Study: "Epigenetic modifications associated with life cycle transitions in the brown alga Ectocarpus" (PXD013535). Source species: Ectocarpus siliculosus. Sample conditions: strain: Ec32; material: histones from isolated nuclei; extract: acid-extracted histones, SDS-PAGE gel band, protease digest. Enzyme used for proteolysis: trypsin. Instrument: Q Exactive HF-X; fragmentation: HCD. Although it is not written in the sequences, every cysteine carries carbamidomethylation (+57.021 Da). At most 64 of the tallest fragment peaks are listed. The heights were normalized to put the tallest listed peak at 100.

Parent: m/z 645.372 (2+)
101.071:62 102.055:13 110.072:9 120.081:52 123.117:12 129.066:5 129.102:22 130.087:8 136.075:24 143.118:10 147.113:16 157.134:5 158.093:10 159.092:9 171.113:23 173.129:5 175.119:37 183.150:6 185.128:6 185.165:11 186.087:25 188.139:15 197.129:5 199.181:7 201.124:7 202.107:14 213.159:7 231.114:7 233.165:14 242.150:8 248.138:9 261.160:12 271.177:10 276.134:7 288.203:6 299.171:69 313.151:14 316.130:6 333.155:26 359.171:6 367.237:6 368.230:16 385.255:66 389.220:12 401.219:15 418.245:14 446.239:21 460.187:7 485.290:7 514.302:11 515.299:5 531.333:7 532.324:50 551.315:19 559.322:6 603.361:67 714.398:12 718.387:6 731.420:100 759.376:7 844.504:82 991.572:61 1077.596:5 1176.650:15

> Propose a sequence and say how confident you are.
LGQFLQAFPLR
Chance of being right: 99%

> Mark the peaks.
{"imm. Q": 101.071, "imm. F": 120.081, "a2": 143.118, "y1-NH3": 158.093, "b2": 171.113, "y1": 175.119, "int GQ": 186.087, "int FL-CO": 233.165, "int LQ": 242.150, "int QF-CO": 248.138, "int FL": 261.160, "a3": 271.177, "int QF": 276.134, "y2": 288.203, "b3": 299.171, "int GQF": 333.155, "y3-NH3": 368.230, "y3": 385.255, "int QFL": 389.220, "a4": 418.245, "b4": 446.239, "y4-NH3": 515.299, "a5": 531.333, "y4": 532.324, "b5": 559.322, "y5": 603.361, "y6-NH3": 714.398, "y6": 731.420, "y7": 844.504, "y8": 991.572, "y10": 1176.650}

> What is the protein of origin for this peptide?
J domain-containing protein (Esi_0196_0048, D8LHK2), residues 38 to 48.

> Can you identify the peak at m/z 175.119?
m/z 175.119 is labelled y1, which refers to the last residue (R), charge 1+.

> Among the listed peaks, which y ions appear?
y1, y2, y3, y4, y5, y6, y7, y8 and y10.

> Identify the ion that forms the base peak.
Peak at m/z 731.420, assigned y6: the last 6 residues (QAFPLR), charge 1+.